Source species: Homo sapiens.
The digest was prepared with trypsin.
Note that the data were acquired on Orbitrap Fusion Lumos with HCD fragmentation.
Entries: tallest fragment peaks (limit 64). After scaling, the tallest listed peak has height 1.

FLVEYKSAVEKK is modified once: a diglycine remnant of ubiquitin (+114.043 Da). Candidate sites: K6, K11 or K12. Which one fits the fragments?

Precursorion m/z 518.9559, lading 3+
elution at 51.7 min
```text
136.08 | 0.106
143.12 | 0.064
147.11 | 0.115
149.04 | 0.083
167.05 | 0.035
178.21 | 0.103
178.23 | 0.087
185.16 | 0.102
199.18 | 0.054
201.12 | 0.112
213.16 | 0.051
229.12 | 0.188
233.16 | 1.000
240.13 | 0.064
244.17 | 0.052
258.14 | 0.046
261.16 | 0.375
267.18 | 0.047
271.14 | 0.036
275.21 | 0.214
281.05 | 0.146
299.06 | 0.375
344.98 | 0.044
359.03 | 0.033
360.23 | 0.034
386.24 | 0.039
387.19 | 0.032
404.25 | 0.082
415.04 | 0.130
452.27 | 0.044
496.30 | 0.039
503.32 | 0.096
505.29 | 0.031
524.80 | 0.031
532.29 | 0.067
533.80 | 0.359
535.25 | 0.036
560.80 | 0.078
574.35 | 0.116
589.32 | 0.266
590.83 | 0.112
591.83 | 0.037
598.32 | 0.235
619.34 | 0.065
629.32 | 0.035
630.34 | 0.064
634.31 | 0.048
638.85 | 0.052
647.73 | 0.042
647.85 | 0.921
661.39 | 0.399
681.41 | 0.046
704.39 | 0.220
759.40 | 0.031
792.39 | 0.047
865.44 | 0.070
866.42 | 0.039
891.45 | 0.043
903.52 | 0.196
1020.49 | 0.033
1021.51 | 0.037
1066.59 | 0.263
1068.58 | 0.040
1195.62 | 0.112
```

Modification at K6 explains y2 at 275.21, y5 at 574.35 and y6 at 661.39; modification at K11 does not. A fit to y2 at 275.21, y5 at 574.35 and y6 at 661.39 is obtained with K6 and not with K12. Modification site K6, peptide FLVEYK(gg)SAVEKK.

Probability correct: 99%
Labelled peaks:
136.08: imm Y
147.11: y1
185.16: internal LV-CO
201.12: internal VE-CO
213.16: internal LV
229.12: internal VE
233.16: a2
240.13: internal EK-H2O
258.14: internal EK
261.16: b2
275.21: y2
360.23: b3
386.24: y3-H2O
387.19: internal SAVE
404.25: y3
452.27: y7++
503.32: y4
524.80: y8-H2O++
533.80: y8++
535.25: internal EYK(gg)
574.35: y5
589.32: y9-H2O++
598.32: y9++
634.31: b5-H2O
638.85: y10-H2O++
647.85: y10++
661.39: y6
704.39: y11++
903.52: y7
1066.59: y8
1195.62: y9